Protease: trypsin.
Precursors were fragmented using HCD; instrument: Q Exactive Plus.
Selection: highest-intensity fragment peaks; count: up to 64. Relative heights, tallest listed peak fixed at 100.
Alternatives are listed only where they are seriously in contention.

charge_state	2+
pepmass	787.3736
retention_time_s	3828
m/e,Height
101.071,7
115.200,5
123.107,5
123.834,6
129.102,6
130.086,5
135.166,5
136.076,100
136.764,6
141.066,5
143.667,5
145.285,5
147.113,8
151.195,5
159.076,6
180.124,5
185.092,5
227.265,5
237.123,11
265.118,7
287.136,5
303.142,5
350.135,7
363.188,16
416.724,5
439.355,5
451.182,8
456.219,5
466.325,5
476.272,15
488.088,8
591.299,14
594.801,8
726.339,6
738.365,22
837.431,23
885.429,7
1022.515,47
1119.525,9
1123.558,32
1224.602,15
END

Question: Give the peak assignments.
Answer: 147.11 (y1 +K); 363.19 (y3 +SE); 476.27 (y4 +L); 591.30 (y5 +D); 738.37 (y6 +F); 837.43 (y7 +V); 1022.52 (y9 +GQ); 1123.56 (y10 +T); 1224.60 (y11 +T); 350.14 (b3 +ADY); 451.18 (b4 +T); 129.10 (y1-H2O); 130.09 (y1-NH3); 159.08 (a2); 237.12 (int. YT-CO); 265.12 (int. YT); 287.14 (int. TGQ); 101.07 (imm Q); 136.08 (imm Y)

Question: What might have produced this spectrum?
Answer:
- ADYTTGQVFDLSEK: secure

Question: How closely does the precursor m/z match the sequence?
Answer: The m/z should be 787.3727 in theory, so the error is +1.2 ppm.

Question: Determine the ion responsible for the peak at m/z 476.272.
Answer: m/z 476.272 is identified as y4, representing the last 4 residues (LSEK), charge 1+.

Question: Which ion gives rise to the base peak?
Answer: The ion imm Y gives the peak at m/z 136.076; it corresponds to the immonium ion of tyrosine.

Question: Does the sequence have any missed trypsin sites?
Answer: None were missed.